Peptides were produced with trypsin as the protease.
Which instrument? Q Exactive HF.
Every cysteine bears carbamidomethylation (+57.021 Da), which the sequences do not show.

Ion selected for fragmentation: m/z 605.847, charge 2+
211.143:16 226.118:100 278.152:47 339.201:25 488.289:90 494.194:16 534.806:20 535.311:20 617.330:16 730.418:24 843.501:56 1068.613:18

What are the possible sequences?
AAPQLLEPIMK - 0.99

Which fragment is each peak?
ion	m/z
y2	278.152
y4	488.289
y5	617.330
y6	730.418
y7	843.501
y9	1068.613
y9++	534.806
internal PI	211.143
internal PQ	226.118
internal PQL	339.201
y9++ 13C	535.311

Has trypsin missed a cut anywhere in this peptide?
No missed cleavages.

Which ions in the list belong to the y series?
y2, y4, y5, y6, y7 and y9.